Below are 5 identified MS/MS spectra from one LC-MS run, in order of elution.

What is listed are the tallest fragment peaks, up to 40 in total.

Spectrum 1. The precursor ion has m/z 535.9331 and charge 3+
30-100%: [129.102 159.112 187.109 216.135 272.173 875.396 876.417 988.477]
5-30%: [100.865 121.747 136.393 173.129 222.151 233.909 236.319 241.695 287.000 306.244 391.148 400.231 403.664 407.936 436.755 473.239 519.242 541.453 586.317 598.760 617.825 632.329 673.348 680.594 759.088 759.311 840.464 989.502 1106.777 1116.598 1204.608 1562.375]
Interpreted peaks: 272.173 -> y2; 400.231 -> y3; 586.317 -> y4; 673.348 -> y5; 875.396 -> y7; 988.477 -> y8; 1116.598 -> y9; 187.109 -> b2; 159.112 -> a2; 216.135 -> int(SK); 391.148 -> int(SSES)
Possible sequences: {"VSSESKLSDSWQPR": 0.99}
Calculated monoisotopic mass: 1604.7794 Da; Mass error: -1.2 ppm; Matched intensity: 50%; Cleavages seen: 8 of 13; Source protein: CD109 antigen (CD109, Q6YHK3); Protein positions: 1125-1138

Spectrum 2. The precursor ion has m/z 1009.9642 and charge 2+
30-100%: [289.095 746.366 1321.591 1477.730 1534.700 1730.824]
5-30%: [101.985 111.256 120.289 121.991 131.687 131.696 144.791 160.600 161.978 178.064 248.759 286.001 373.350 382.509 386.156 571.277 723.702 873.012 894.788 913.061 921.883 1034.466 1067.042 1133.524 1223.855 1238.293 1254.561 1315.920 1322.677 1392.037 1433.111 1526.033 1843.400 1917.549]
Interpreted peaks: 746.366 -> y7; 1034.466 -> y9; 1133.524 -> y10; 1321.591 -> y12; 1534.700 -> y15; 1730.824 -> y17; 289.095 -> b2; 386.156 -> b3
Possible sequences: {"C[+57.0215]QPVGGVSTVC[+57.0215]QPAC[+57.0215]GVSR": 0.90}
Calculated monoisotopic mass: 2017.9132 Da; Mass error: +0.3 ppm; Matched intensity: 51%; Cleavages seen: 7 of 18; Source protein: Keratin-associated protein 11-1 (KRTAP11-1, Q8IUC1); Protein positions: 131-149

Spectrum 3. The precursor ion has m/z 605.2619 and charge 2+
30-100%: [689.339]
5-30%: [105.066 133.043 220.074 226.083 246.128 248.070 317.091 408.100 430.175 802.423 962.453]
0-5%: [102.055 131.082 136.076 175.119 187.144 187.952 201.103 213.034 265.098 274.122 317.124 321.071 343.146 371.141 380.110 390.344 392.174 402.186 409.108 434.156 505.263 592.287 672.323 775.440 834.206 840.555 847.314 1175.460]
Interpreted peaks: 175.119 -> y1; 392.174 -> y3; 592.287 -> y5; 689.339 -> y6; 802.423 -> y7; 962.453 -> y8; 248.070 -> b2; 408.100 -> b3; 220.074 -> a2; 246.128 -> int(C[+57.0215]L-28); 274.122 -> int(C[+57.0215]L); 321.071 -> int(C[+57.0215]C[+57.0215]); 434.156 -> int(C[+57.0215]C[+57.0215]L); 133.043 -> C(cam) immonium
Possible sequences: {"SC[+57.0215]C[+57.0215]LPSLGC[+57.0215]R": 0.99}
Calculated monoisotopic mass: 1208.5100 Da; Mass error: -0.7 ppm; Matched intensity: 73%; Cleavages seen: 6 of 9; Source protein: Keratin, type I cuticular Ha4 (KRT34, O76011); Protein positions: 4-13

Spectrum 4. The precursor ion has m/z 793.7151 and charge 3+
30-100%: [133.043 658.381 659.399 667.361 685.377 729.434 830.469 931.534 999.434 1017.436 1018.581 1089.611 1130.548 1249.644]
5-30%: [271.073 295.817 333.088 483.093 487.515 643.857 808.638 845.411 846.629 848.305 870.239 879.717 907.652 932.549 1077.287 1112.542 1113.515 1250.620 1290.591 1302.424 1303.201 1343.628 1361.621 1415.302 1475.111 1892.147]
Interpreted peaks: 658.381 -> y6; 729.434 -> y7; 830.469 -> y8; 931.534 -> y9; 1018.581 -> y10; 1089.611 -> y11; 1249.644 -> y12; 685.377 -> b7; 845.411 -> b8; 1017.436 -> b10; 1130.548 -> b11; 1290.591 -> b12; 1361.621 -> b13; 667.361 -> b7-18; 999.434 -> b10-18; 1112.542 -> b11-18; 1113.515 -> b11-17; 1343.628 -> b13-18; 133.043 -> C(cam) immonium
Possible sequences: {"[+42.0106]-SSRGGVVC[+57.0215]GDLC[+57.0215]ASTTAPVVSTR": 0.90}
Calculated monoisotopic mass: 2378.1318 Da; Mass error: -3.5 ppm; Matched intensity: 68%; Cleavages seen: 10 of 22; Source protein: Keratin, type II cuticular Hb6 (KRT86, O43790); Protein positions: 430-452

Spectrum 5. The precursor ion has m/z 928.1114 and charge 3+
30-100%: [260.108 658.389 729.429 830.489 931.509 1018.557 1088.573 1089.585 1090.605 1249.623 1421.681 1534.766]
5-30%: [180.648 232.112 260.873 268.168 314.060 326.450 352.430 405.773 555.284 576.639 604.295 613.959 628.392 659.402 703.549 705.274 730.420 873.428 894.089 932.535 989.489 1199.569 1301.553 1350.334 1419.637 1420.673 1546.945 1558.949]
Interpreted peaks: 658.389 -> y6; 729.429 -> y7; 830.489 -> y8; 931.509 -> y9; 1018.557 -> y10; 1089.585 -> y11; 1249.623 -> y12; 1534.766 -> y15; 260.108 -> b2; 989.489 -> b10; 1088.573 -> b11; 232.112 -> a2; 268.168 -> int(APV)
Possible sequences: {"VC[+57.0215]VSSSRGGVVC[+57.0215]GDLC[+57.0215]ASTTAPVVSTR": 0.90}
Calculated monoisotopic mass: 2781.3208 Da; Mass error: -3.0 ppm; Matched intensity: 56%; Cleavages seen: 11 of 26; Source protein: Keratin, type II cuticular Hb6 (KRT86, O43790); Protein positions: 426-452

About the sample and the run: organism=Homo sapiens. For these spectra the fragmentation method was HCD.